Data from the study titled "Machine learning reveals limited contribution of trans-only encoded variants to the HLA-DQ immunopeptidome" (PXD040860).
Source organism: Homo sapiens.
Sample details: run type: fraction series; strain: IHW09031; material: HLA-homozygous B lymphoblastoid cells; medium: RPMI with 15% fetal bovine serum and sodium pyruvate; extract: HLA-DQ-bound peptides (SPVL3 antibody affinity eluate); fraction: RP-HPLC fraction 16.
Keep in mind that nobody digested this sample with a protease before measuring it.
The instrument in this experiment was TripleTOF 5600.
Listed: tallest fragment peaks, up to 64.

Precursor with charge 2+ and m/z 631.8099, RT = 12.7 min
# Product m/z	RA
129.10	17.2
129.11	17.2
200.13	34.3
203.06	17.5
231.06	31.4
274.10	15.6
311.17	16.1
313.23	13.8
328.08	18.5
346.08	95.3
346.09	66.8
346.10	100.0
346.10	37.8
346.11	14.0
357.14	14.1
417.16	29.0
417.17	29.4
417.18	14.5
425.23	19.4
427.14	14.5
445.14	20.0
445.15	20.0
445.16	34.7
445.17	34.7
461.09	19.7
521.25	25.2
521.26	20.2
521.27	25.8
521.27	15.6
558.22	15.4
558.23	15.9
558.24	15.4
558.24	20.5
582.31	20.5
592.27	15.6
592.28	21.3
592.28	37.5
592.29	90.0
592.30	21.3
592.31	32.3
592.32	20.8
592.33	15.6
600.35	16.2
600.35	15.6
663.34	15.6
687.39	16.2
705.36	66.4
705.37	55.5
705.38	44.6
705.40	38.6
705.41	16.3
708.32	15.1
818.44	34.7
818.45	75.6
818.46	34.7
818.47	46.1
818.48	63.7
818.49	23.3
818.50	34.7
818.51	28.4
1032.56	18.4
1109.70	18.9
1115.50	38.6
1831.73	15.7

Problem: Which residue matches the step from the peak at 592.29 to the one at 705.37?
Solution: The interval measures 113.08 and matches leucine or isoleucine (L/I), residue mass 113.08.

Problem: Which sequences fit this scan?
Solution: DDDVIIAKEGTS - 99%

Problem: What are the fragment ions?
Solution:
203.06,a2
231.06,b2
328.08,b3-H2O
346.09,b3
417.16,a4
427.14,b4-H2O
445.15,b4
521.26,y5
558.24,b5
592.29,y6
705.37,y7
818.46,y8
1032.56,y10

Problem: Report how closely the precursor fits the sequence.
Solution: The mass error is +1.2 ppm, as the calculated m/z is 631.8092.

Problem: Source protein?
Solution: Microfibril-associated glycoprotein 3 (MFAP3, P55082), residues 57 to 68.

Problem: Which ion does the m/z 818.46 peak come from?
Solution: mz=818.46; ion=y8; description=the last 8 residues (IIAKEGTS), charge 1+